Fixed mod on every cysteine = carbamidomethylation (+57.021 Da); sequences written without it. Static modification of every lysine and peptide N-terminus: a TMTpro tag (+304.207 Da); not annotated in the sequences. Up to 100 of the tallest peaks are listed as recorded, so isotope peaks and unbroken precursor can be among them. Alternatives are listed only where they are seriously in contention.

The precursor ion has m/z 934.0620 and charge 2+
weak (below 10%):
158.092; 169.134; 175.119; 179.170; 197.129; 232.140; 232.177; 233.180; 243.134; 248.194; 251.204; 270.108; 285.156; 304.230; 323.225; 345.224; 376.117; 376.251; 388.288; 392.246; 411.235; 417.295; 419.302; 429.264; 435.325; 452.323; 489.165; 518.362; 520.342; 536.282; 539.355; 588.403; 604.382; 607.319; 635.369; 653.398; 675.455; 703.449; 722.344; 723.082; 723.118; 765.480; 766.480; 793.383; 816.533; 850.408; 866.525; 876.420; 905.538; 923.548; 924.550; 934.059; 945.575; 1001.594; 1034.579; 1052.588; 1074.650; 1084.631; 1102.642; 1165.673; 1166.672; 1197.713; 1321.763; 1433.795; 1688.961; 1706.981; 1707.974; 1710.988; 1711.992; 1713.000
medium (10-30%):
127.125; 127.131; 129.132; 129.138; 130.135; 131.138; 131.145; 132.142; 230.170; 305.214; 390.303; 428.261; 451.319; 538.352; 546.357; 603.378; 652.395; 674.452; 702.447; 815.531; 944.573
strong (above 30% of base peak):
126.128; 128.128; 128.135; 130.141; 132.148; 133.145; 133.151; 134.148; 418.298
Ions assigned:
| m/z | ion |
|---|---|
| 134.15 | reporter |
| 133.15 | reporter |
| 130.14 | reporter |
| 126.13 | reporter |
| 128.14 | reporter |
| 418.30 | b1 |
| 133.15 | reporter |
| 128.13 | reporter |
| 132.15 | reporter |
| 132.14 | reporter |
| 129.14 | reporter |
| 702.45 | b4 |
| 603.38 | b3 |
| 127.13 | reporter |
| 390.30 | a1 |
| 305.21 | whole tag |
| 546.36 | b2 |
| 451.32 | y1 |
| 674.45 | a4 |
| 131.15 | reporter |
| 538.35 | y2 |
| 129.13 | reporter |
| 127.13 | reporter |
| 652.40 | y3 |
| 131.14 | reporter |
| 815.53 | b5 |
| 130.14 | reporter |
| 944.57 | b6 |
| 923.55 | y6 |
| 765.48 | y4 |
| 1102.64 | b8 |
| 1052.59 | y7 |
| 419.30 | b1 isotope |
| 703.45 | b4 isotope |
| 945.58 | b6 isotope |
| 518.36 | a2 |
| 1084.63 | b8-H2O |
| 866.53 | y5 |
| 1165.67 | y8 |
| 635.37 | y3-NH3 |
| 816.53 | b5 isotope |
| 285.16 | int QGV |
| 1001.59 | b7 |
| 924.55 | y6 isotope |
| 675.46 | a4 isotope |
| 604.38 | b3 isotope |
| 1034.58 | y7-H2O |
| 452.32 | y1 isotope |
| 539.36 | y2 isotope |
| 243.13 | int LE |
| 1197.71 | b9-H2O |
| 653.40 | y3 isotope |
| 1074.65 | a8 |
| 934.06 | parent++ |
| 1166.67 | y8 isotope |
| 520.34 | y2-H2O |
| 1321.76 | y10 |
| 905.54 | y6-H2O |
| 766.48 | y4 isotope |
Interpretation: LQGVLEGTLNSK (99%)
Precursor error: +1.2 ppm
Cleavages seen: 11 of 11
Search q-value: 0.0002
Observed mass: 1866.109 Da

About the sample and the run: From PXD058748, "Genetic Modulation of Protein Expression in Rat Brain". The analysed material came from Rattus norvegicus. The digestion used trypsin. Instrument and fragmentation method: Orbitrap Fusion, HCD.